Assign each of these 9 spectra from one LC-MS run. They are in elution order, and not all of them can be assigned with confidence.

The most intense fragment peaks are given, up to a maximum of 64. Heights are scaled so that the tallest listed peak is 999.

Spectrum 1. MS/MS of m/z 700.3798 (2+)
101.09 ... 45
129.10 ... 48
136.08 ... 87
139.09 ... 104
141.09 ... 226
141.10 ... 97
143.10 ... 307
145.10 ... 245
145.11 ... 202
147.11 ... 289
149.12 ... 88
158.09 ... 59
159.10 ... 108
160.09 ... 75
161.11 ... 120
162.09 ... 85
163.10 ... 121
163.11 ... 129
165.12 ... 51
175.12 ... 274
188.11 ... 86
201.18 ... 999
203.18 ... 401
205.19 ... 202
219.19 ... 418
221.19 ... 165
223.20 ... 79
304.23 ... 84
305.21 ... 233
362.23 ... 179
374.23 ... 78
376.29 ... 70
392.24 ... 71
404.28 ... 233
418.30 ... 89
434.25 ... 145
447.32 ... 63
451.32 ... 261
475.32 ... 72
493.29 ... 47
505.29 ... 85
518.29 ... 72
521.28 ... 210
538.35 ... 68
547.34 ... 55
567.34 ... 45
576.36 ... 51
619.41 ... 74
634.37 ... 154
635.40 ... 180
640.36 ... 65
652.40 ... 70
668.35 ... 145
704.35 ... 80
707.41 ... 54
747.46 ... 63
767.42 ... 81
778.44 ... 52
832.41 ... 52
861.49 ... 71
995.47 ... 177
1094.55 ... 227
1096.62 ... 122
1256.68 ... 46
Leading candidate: [iTRAQ8plex]-VYQGEITER picked at isotope +1
How sure: 0.75
Labelled peaks:
| m/z | ion |
|---|---|
| 136.08 | Imm-Y |
| 158.09 | y(1)-NH3 |
| 175.12 | y(1) |
| 305.21 | whole tag |
| 376.29 | a(1) |
| 404.28 | b(1) |
| 518.29 | y(4) |
| 567.34 | b(2) |
| 704.35 | y(6) |
| 832.41 | y(7) |
| 995.47 | y(8) |

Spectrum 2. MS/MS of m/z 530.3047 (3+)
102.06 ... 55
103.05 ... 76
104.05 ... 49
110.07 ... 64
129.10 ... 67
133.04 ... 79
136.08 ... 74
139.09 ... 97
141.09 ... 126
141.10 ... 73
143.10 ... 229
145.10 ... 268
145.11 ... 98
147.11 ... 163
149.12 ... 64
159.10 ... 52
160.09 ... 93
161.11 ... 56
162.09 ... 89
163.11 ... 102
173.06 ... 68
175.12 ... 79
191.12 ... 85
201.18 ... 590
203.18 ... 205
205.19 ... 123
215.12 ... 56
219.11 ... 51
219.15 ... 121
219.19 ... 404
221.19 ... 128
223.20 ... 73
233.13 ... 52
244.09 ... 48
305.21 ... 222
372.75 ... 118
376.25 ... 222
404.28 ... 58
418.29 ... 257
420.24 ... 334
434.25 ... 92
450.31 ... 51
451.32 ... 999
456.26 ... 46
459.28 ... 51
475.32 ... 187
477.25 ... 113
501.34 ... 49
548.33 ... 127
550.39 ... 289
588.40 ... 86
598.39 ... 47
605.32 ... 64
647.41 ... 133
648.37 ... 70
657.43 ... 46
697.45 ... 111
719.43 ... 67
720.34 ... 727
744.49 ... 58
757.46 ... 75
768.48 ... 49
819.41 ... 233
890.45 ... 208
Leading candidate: [iTRAQ8plex]-DGAGDVAFVK[iTRAQ8plex] picked at isotope +2
How sure: 0.99
Calculated mass: 1585.8925 Da; Matched intensity: 36%; Backbone bonds with an ion: 7 of 9; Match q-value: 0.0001; From protein: Serotransferrin (TF, P02787); Order not shown by the fragments: G2-G4
Labelled peaks:
| m/z | ion |
|---|---|
| 244.09 | int(AGD) |
| 305.21 | whole tag |
| 420.24 | b(1) |
| 451.32 | y(1) |
| 550.39 | y(2) |
| 605.32 | b(4) |
| 697.45 | y(3) |
| 720.34 | b(5) |
| 768.48 | y(4) |
| 819.41 | b(6) |
| 890.45 | b(7) |

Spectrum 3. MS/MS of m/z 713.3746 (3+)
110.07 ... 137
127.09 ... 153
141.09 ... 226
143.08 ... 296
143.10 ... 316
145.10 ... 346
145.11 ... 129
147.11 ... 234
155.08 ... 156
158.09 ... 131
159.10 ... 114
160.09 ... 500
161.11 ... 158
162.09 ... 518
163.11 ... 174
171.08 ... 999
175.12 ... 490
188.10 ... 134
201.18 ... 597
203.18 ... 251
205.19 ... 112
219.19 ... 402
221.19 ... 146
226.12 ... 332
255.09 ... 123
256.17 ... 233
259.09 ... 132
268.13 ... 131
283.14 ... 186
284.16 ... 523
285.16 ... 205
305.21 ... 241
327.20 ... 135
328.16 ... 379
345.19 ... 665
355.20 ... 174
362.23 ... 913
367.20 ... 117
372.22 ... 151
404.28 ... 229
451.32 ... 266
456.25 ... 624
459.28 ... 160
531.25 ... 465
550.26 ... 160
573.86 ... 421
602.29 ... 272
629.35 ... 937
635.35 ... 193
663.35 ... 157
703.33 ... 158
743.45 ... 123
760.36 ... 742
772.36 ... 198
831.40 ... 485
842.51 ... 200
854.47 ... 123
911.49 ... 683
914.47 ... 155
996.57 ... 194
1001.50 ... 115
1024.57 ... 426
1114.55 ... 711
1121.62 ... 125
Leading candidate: [iTRAQ8plex]-GPP[Oxidation]GPQGLP[Oxidation]GLAGTAGEP[Oxidation]GR
How sure: 0.70
Labelled peaks:
| m/z | ion |
|---|---|
| 158.09 | y(1)-NH3 |
| 175.12 | y(1) |
| 268.13 | int(PP[Oxidation]G) |
| 283.14 | int(GPQ) |
| 284.16 | int(GLP[Oxidation]) |
| 328.16 | y(3)-NH3 |
| 345.19 | y(3) |
| 355.20 | int(P[Oxidation]GLA) |
| 362.23 | b(1) |
| 459.28 | b(2) |
| 531.25 | y(5) |
| 550.26 | int(PP[Oxidation]GPQG) |
| 602.29 | y(6) |
| 629.35 | b(4) |
| 703.33 | y(7) |
| 760.36 | y(8) |
| 831.40 | y(9) |
| 854.47 | b(6) |
| 911.49 | b(7) |
| 996.57 | a(8) |
| 1001.50 | y(11) |
| 1024.57 | b(8) |
| 1114.55 | y(12) |

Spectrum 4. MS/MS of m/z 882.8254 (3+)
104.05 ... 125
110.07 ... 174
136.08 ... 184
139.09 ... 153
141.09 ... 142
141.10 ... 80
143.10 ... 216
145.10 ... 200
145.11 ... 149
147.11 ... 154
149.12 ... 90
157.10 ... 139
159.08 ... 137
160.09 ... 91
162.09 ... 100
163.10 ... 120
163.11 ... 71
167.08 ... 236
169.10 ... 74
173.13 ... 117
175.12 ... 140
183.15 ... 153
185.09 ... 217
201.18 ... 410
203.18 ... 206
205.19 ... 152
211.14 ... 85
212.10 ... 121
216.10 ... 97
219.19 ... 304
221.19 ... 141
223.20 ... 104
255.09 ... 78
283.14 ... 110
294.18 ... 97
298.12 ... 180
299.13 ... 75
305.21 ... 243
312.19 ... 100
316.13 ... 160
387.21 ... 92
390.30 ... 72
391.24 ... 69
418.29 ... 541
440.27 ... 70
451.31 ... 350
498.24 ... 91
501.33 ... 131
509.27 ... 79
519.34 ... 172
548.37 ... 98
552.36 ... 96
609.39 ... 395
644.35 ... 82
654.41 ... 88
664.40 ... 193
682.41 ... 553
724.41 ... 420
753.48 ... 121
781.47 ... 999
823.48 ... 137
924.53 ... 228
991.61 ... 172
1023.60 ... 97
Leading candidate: [iTRAQ8plex]-ITYVPITGGTPSMVTVDGTK[iTRAQ8plex] picked at isotope +1
How sure: 0.99
Calculated mass: 2644.4607 Da; Matched intensity: 61%; Backbone bonds with an ion: 12 of 19; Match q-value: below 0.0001; From protein: Tenascin (TNC, P24821); Order not shown by the fragments: P5-I6, T7-M13
Labelled peaks:
| m/z | ion |
|---|---|
| 104.05 | Imm-M |
| 136.08 | Imm-Y |
| 157.10 | int(PS-CO) |
| 159.08 | int(TG) |
| 167.08 | int(PS-H2O) |
| 183.15 | int(PI-CO) |
| 185.09 | int(PS) |
| 211.14 | int(PI) |
| 216.10 | int(TGG) |
| 294.18 | int(PIT-H2O) |
| 298.12 | int(PSM-H2O) |
| 305.21 | whole tag |
| 312.19 | int(PIT) |
| 316.13 | int(PSM) |
| 390.30 | a(1) |
| 418.29 | b(1) |
| 451.31 | y(1) |
| 501.33 | b(2)-H2O |
| 519.34 | b(2) |
| 552.36 | y(2) |
| 609.39 | y(3) |
| 654.41 | a(3) |
| 664.40 | b(3)-H2O |
| 682.41 | b(3) |
| 724.41 | y(4) |
| 753.48 | a(4) |
| 781.47 | b(4) |
| 823.48 | y(5) |
| 924.53 | y(6) |
| 991.61 | b(6) |
| 1023.60 | y(7) |

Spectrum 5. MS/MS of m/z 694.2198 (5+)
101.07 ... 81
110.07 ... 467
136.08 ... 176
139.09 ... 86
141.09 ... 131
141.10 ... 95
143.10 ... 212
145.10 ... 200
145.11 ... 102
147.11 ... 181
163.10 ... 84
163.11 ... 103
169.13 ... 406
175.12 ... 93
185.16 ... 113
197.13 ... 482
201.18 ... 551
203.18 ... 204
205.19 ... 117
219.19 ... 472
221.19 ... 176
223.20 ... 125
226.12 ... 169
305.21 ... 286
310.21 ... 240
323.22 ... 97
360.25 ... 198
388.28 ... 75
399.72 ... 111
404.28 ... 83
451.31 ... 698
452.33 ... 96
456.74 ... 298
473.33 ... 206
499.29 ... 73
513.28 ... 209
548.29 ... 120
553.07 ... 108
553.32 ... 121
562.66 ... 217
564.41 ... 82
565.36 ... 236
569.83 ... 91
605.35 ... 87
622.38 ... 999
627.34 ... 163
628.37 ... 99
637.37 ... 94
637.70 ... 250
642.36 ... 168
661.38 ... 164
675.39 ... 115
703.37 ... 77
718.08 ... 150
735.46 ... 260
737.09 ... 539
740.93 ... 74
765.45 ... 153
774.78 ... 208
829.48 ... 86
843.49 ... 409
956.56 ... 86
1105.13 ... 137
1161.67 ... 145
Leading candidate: [iTRAQ8plex]-NELHNLLDK[iTRAQ8plex]PQLQGIPVLVLGNK[iTRAQ8plex] picked at isotope +2
How sure: 0.99
Calculated mass: 3464.0647 Da; Matched intensity: 60%; Backbone bonds with an ion: 16 of 22; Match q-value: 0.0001; Order not shown by the fragments: N1-L3, P10-Q11, P16-V19
Labelled peaks:
| m/z | ion |
|---|---|
| 101.07 | Imm-Q |
| 110.07 | Imm-H |
| 169.13 | int(PV-CO) |
| 197.13 | int(PV) |
| 226.12 | int(PQ) |
| 305.21 | whole tag |
| 310.21 | int(IPV) |
| 399.72 | b(4)++ |
| 451.31 | y(1) |
| 456.74 | b(5)++ |
| 513.28 | b(6)++ |
| 562.66 | b(9)+++ |
| 565.36 | y(2) |
| 569.83 | b(7)++ |
| 605.35 | y(3)-NH3 |
| 622.38 | y(3) |
| 627.34 | b(8)++ |
| 637.37 | int(PQLQGI) |
| 637.70 | b(11)+++ |
| 661.38 | b(3) |
| 675.39 | b(12)+++ |
| 718.08 | b(13)+++ |
| 735.46 | y(4) |
| 737.09 | b(14)+++ |
| 774.78 | b(15)+++ |
| 843.49 | b(9)++ |
| 1105.13 | b(14)++ |
| 1161.67 | b(15)++ |

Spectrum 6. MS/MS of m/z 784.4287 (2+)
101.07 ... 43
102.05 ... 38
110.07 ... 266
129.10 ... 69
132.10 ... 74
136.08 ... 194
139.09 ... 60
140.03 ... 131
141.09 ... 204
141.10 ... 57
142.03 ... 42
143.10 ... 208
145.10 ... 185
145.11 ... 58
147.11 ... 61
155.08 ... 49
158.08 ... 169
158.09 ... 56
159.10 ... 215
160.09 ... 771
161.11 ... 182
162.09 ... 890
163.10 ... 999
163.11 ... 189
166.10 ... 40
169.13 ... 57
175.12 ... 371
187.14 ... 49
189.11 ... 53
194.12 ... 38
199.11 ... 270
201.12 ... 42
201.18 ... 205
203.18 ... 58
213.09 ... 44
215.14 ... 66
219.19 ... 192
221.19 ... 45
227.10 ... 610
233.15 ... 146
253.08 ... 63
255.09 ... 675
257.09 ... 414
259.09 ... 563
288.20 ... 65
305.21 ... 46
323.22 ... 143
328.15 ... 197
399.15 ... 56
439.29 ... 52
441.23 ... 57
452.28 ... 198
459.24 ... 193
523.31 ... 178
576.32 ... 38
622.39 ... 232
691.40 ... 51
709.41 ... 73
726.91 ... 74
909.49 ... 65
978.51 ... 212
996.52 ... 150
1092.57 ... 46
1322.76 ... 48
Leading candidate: [iTRAQ8plex]-FAVSAESLPETL
How sure: 0.90
Calculated mass: 1566.8448 Da; Matched intensity: 16%; Backbone bonds with an ion: 9 of 11; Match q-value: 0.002; From protein: Cytoplasmic dynein 1 light intermediate chain 2 (DYNC1LI2, O43237); Order not shown by the fragments: A5-E6, P9-E10
Labelled peaks:
| m/z | ion |
|---|---|
| 102.05 | Imm-E |
| 132.10 | y(1) |
| 215.14 | y(2)-H2O |
| 233.15 | y(2) |
| 305.21 | whole tag |
| 441.23 | y(4)-H2O |
| 452.28 | b(1) |
| 459.24 | y(4) |
| 523.31 | b(2) |
| 622.39 | b(3) |
| 691.40 | b(4)-H2O |
| 709.41 | b(4) |
| 909.49 | b(6) |
| 978.51 | b(7)-H2O |
| 996.52 | b(7) |

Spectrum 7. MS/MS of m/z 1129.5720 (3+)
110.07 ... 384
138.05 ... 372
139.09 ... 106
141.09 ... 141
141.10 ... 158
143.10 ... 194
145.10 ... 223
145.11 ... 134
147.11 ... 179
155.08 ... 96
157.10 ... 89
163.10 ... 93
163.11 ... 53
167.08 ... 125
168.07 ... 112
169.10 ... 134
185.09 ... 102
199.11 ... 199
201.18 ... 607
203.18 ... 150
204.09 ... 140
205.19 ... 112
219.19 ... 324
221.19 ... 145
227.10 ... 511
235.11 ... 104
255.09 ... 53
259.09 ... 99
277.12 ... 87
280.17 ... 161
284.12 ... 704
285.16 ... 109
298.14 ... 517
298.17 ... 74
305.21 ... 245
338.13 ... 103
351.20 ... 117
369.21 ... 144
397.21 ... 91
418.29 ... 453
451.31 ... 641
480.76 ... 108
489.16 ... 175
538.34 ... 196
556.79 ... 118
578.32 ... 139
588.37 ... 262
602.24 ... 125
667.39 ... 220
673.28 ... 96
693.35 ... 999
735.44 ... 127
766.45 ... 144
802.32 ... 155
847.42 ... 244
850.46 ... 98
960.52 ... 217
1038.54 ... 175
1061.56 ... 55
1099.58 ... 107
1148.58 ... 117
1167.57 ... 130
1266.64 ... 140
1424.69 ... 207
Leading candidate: [iTRAQ8plex]-IC[Carbamidomethyl]DPGLTSFEPEALGNLVEGMDFHK[iTRAQ8plex] picked at isotope +2
How sure: 0.95
Calculated mass: 3383.6991 Da; Matched intensity: 42%; Backbone bonds with an ion: 15 of 24; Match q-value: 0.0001; From protein: Calcium/calmodulin-dependent protein kinase type II subunit gamma (CAMK2G, Q13555); Order not shown by the fragments: P4-G5, F9-E10, P11-L17, G20-M21
Labelled peaks:
| m/z | ion |
|---|---|
| 110.07 | Imm-H |
| 285.16 | int(LGN) |
| 298.14 | int(PEA) |
| 305.21 | whole tag |
| 369.21 | int(PGLT) |
| 418.29 | b(1) |
| 451.31 | y(1) |
| 578.32 | b(2) |
| 588.37 | y(2) |
| 693.35 | b(3) |
| 735.44 | y(3) |
| 847.42 | b(5) |
| 850.46 | y(4) |
| 960.52 | b(6) |
| 1038.54 | y(6) |
| 1061.56 | b(7) |
| 1148.58 | b(8) |
| 1167.57 | y(7) |
| 1266.64 | y(8) |
| 1424.69 | b(10) |

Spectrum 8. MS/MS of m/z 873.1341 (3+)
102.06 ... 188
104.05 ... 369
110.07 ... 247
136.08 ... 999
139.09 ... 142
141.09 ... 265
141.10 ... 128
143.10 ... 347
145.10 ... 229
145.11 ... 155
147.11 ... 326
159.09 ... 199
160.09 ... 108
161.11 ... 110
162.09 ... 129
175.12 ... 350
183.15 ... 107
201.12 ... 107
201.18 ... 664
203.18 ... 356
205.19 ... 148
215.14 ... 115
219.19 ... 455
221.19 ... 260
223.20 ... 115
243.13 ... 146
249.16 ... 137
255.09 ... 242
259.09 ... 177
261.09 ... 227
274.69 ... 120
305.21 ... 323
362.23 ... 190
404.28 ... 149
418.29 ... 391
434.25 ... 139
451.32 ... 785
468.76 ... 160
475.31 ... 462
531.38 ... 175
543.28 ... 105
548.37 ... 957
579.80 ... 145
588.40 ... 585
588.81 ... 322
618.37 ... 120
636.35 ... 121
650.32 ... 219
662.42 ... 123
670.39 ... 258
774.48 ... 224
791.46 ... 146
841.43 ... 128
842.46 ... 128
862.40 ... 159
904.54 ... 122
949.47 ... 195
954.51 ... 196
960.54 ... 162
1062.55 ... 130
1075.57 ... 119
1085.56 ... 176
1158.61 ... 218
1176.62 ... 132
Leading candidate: [iTRAQ8plex]-GIIWGEDTLMEYLENPK[iTRAQ8plex] picked at isotope +1
How sure: 0.99
Calculated mass: 2615.3766 Da; Matched intensity: 41%; Backbone bonds with an ion: 12 of 16; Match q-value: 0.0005; From protein: Cytochrome c (CYCS, P99999); Order not shown by the fragments: G5-E6, L9-Y12
Labelled peaks:
| m/z | ion |
|---|---|
| 102.06 | Imm-E |
| 104.05 | Imm-M |
| 136.08 | Imm-Y |
| 159.09 | Imm-W |
| 274.69 | y(2)++ |
| 305.21 | whole tag |
| 362.23 | b(1) |
| 451.32 | y(1) |
| 475.31 | b(2) |
| 548.37 | y(2) |
| 588.40 | b(3) |
| 662.42 | y(3) |
| 774.48 | b(4) |
| 791.46 | y(4) |
| 904.54 | y(5) |
| 960.54 | b(6) |
| 1075.57 | b(7) |
| 1158.61 | b(8)-H2O |
| 1176.62 | b(8) |

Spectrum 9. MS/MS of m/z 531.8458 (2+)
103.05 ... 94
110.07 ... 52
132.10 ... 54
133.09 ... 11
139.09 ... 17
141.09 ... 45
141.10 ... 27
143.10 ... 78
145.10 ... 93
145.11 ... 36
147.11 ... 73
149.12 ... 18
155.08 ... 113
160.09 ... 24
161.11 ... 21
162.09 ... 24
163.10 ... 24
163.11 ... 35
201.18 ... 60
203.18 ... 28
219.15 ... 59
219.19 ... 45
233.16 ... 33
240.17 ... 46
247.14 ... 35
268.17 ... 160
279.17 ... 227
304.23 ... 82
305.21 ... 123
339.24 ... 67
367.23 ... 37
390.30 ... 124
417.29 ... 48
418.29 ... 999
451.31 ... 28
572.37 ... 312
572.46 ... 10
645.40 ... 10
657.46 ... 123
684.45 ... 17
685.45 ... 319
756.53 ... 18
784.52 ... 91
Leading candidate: [iTRAQ8plex]-LPGLVFL
How sure: 0.90
Calculated mass: 1061.6792 Da; Matched intensity: 68%; Backbone bonds with an ion: 5 of 6; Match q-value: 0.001; From protein: Prolargin (PRELP, P51888); Order not shown by the fragments: P2-G3
Labelled peaks:
| m/z | ion |
|---|---|
| 132.10 | y(1) |
| 155.08 | int(PG) |
| 219.15 | int(VF-CO) |
| 247.14 | int(VF) |
| 268.17 | int(PGL) |
| 279.17 | y(2) |
| 367.23 | int(PGLV) |
| 390.30 | a(1) |
| 418.29 | b(1) |
| 572.37 | b(3) |
| 645.40 | y(6) |
| 657.46 | a(4) |
| 685.45 | b(4) |
| 756.53 | a(5) |
| 784.52 | b(5) |

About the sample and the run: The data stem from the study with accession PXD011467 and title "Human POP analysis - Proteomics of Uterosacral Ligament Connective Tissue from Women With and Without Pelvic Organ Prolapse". This sample is of Homo sapiens origin. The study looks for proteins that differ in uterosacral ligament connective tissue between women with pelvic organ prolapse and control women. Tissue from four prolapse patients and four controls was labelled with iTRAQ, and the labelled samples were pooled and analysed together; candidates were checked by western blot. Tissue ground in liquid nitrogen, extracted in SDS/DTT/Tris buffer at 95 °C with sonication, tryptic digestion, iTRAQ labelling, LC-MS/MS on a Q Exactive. Experimental condition: material: uterosacral ligament connective tissue. Cleavage enzyme: trypsin. MS used: Q Exactive.